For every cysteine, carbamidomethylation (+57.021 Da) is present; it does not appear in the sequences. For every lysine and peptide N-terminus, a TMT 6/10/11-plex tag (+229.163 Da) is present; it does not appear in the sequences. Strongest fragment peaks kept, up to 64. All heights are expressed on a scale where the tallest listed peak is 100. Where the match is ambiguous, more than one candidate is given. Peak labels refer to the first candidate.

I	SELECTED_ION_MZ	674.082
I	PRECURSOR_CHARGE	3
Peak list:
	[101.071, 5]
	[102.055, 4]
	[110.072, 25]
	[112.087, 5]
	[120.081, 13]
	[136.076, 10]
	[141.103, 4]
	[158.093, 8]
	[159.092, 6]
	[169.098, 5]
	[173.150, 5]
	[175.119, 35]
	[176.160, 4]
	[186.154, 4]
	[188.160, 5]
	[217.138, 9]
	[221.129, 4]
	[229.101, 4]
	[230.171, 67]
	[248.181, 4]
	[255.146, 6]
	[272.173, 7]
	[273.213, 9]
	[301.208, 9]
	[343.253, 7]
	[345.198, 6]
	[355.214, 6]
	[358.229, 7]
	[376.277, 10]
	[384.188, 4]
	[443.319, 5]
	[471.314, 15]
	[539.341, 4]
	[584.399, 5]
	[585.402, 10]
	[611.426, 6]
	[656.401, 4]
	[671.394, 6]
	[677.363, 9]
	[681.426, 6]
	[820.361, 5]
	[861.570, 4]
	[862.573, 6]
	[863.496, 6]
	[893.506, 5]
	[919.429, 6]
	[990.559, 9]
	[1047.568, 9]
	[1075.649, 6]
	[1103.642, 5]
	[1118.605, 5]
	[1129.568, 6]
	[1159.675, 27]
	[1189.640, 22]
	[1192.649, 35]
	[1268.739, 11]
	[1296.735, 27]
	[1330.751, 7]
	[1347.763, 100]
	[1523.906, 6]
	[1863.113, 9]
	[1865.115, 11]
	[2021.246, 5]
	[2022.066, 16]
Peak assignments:
175.119: y1 +R
272.173: y2 +P
611.426: y5 +III
861.570: y7 +HI
343.253: b1 +I
1159.675: b6
1296.735: b7 +H
158.093: y1-NH3
255.146: y2-NH3
1268.739: a7
101.071: Imm-Q
102.055: Imm-E
110.072: Imm-H
112.087: Imm-R-NH3
230.171: cleaved tag
Suggested sequence: ISKEQDHIIIIPR
Certainty: 99%
Modified residues: only the fixed ones
Matched intensity: 34%
Bond coverage: 6 of 12
Source protein: Gamma-adducin (ADD3, Q9UEY8)
Location: 165-177
Taxon: Homo sapiens
Measured neutral mass: 2019.224 Da
Order not fixed by the main ion series: S2-D6

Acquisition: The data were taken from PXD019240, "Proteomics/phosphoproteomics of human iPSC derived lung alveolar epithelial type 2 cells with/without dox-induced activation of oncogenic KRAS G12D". organism=Homo sapiens. The proteins underwent trypsin digestion. Mass spectrometer used: Q Exactive HF-X. Fragment peaks have been charge-reduced to 1+ wherever their charge could be determined.